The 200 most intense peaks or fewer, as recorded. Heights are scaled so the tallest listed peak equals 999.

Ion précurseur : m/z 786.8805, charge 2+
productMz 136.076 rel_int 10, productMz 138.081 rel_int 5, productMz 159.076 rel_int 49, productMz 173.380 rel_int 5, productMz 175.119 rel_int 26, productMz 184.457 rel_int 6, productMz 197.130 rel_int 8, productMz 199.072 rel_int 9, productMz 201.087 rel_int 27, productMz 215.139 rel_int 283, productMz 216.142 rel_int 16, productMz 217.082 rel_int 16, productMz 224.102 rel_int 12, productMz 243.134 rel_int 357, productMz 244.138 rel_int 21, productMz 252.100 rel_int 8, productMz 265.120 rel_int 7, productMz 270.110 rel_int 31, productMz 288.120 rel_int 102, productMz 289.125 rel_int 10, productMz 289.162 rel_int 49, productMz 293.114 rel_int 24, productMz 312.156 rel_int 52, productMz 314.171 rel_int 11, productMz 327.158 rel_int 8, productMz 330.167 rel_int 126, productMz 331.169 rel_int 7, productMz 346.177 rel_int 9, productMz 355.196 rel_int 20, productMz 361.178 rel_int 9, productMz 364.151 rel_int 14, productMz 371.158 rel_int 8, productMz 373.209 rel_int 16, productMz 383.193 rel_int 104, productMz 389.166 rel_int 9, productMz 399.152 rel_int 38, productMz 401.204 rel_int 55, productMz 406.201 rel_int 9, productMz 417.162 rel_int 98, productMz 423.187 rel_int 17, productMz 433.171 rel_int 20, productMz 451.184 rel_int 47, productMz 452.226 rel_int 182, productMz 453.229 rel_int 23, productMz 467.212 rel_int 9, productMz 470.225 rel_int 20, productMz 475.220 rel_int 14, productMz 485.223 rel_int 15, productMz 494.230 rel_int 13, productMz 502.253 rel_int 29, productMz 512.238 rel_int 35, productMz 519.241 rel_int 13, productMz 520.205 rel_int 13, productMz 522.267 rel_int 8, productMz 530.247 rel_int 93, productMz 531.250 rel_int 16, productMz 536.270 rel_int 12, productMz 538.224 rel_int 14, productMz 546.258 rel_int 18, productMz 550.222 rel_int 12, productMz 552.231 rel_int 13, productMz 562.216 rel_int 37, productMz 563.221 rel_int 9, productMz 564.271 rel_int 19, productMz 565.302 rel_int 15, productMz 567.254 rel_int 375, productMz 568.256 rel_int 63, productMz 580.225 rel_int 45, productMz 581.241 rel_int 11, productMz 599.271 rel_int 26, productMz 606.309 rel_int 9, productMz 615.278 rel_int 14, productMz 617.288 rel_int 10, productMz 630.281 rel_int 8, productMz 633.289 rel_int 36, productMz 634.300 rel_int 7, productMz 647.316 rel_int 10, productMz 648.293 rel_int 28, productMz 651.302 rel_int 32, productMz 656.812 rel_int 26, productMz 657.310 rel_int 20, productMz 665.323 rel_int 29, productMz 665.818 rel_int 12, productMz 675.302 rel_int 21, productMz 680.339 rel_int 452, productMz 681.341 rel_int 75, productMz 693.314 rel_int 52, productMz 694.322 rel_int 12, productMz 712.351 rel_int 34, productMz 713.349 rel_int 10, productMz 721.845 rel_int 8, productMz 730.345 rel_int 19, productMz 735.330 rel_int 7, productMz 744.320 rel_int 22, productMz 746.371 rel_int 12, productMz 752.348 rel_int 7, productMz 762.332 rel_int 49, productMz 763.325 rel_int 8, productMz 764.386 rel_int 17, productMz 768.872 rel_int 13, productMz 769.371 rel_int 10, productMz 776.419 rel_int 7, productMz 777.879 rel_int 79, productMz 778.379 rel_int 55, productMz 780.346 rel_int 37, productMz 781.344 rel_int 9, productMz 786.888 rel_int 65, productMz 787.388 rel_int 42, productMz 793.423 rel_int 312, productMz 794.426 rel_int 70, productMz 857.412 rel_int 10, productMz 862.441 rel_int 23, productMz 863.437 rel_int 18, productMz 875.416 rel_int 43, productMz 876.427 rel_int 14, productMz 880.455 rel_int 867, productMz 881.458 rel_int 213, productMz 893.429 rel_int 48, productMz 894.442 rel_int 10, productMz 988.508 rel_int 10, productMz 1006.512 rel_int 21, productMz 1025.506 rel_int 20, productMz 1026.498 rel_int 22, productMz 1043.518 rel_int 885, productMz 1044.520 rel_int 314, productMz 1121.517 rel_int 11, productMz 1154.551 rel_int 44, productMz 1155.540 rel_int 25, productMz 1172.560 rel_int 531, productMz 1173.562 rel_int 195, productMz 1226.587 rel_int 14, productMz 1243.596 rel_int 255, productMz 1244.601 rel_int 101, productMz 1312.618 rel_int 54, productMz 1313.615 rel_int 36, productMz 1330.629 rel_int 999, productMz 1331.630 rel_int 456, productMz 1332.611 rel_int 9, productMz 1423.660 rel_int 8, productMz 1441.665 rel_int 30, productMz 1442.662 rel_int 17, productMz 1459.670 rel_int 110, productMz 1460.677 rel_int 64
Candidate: IESAEYSLIDYNR - 99%
Calculated mass: 1571.7468 Da
Mass error: -0.2 ppm
Bond coverage: 12 of 12
From protein: Aspartyl/glutamyl-tRNA(Asn/Gln) amidotransferase subunit B (gatB, A0A0D8FYL8)
Location: 145-157
Taxon: Ferrimicrobium acidiphilum
Neutral mass: 1571.746 Da
Residues the ladder does not order: none
Assignments: 136.08: imm(Y); 159.08: SA internal; 175.12: y1; 199.07: ES-18 internal; 201.09: AE internal; 215.14: a2; 216.14: a2 isotope; 217.08: ES internal; 243.13: b2; 244.14: b2 isotope; 265.12: EY-28 internal; 270.11: ESA-18 internal; 288.12: ESA internal; 289.13: ESA internal isotope; 289.16: y2; 293.11: EY internal; 312.16: b3-18; 330.17: b3; 331.17: b3 isotope; 364.15: AEY internal; 373.21: a4; 383.19: b4-18; 401.20: b4; 417.16: ESAE internal; 451.18: SAEY internal; 452.23: y3; 453.23: y3 isotope; 502.25: a5; 512.24: b5-18; 522.27: y8^2; 530.25: b5; 531.25: b5 isotope; 550.22: y4-17; 567.25: y4; 568.26: y4 isotope; 656.81: y11-18^2; 657.31: y11-18^2 isotope; 675.30: b6-18; 680.34: y5; 681.34: y5 isotope; 693.31: b6; 694.32: b6 isotope; 730.35: y12^2; 752.35: a7; 762.33: b7-18; 777.88: parent-18^2; 778.38: parent-18^2 isotope; 780.35: b7; 781.34: b7 isotope; 786.89: parent^2; 787.39: parent^2 isotope; 793.42: y6; 794.43: y6 isotope; 862.44: y7-18; 863.44: y7-18 isotope; 875.42: b8-18; 876.43: b8-18 isotope; 880.46: y7; 881.46: y7 isotope; 893.43: b8; 988.51: b9-18; 1006.51: b9; 1025.51: y8-18; 1026.50: y8-17; 1043.52: y8; 1044.52: y8 isotope; 1154.55: y9-18; 1172.56: y9; 1173.56: y9 isotope; 1243.60: y10; 1244.60: y10 isotope; 1312.62: y11-18; 1313.62: y11-18 isotope; 1330.63: y11; 1331.63: y11 isotope; 1441.67: y12-18; 1442.66: y12-18 isotope; 1459.67: y12; 1460.68: y12 isotope

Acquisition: The sample originates from Ferrimicrobium acidiphilum DSM 19497. Sample details: strain: DSM 19497; material: cells. Protease used: trypsin. Instrument: Orbitrap Fusion; fragmentation: HCD.